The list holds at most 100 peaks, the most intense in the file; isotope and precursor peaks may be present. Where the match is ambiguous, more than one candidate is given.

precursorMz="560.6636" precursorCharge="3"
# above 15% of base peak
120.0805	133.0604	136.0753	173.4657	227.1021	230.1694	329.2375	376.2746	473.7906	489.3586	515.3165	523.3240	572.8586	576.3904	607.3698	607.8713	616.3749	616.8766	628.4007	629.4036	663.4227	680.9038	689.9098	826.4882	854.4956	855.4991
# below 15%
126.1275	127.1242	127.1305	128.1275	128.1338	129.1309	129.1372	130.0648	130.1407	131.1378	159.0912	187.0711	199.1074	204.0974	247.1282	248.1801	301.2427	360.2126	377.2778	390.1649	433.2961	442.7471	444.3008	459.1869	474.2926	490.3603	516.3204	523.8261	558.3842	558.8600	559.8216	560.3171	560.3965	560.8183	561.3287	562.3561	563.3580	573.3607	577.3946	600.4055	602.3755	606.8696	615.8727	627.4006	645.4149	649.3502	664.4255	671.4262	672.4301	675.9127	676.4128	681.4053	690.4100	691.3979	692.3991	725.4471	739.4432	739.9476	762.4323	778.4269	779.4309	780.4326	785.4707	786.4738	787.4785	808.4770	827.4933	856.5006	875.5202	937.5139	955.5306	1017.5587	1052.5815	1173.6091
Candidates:
- (+229.16)-VWIPEYSSLK(+229.16) | 99%
PTMs: a TMT 6/10/11-plex tag on the N-terminus and a TMT 6/10/11-plex tag on K10
Calculated mass: 1678.9700 Da
Mass error: -0.6 ppm
Intensity explained: 57%
Cleavages seen: 9 of 9
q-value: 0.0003
Taxon: Chaetomium thermophilum
Neutral mass: 1678.969 Da
Peak identities:
126.1275	reporter ion
127.1242	reporter ion
127.1305	reporter ion
128.1275	reporter ion
128.1338	reporter ion
129.1309	reporter ion
129.1372	reporter ion
130.1407	reporter ion
131.1378	reporter ion
136.0753	imm(Y)
159.0912	imm(W)
199.1074	internal PE-CO
227.1021	internal PE
230.1694	tag ion
301.2427	a1
329.2375	b1
376.2746	y1
377.2778	y1 13C
390.1649	internal PEY
489.3586	y2
490.3603	y2 13C
515.3165	b2
516.3204	b2 13C
558.3842	y3-H2O
576.3904	y3
577.3946	y3 13C
600.4055	a3
628.4007	b3
629.4036	b3 13C
645.4149	y4-H2O
663.4227	y4
664.4255	y4 13C
725.4471	b4
808.4770	y5-H2O
826.4882	y5
827.4933	y5 13C
854.4956	b5
855.4991	b5 13C
856.5006	b5 13C2
937.5139	y6-H2O
955.5306	y6
1017.5587	b6
1052.5815	y7
1173.6091	b8-H2O

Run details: The material is from Thermochaetoides thermophila. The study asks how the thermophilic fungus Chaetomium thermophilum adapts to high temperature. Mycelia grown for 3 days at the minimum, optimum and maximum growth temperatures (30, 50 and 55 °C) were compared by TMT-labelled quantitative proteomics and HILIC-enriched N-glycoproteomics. Sample conditions: strain: CGMCC 3.17990; material: mycelium; medium: CCM medium; time: 3 days growth; temperature: 30, 50 and 55 °C mixed in one TMT set; fraction: 18. The proteins were cleaved with trypsin. The spectra come from Q Exactive Plus, and fragmentation was by HCD.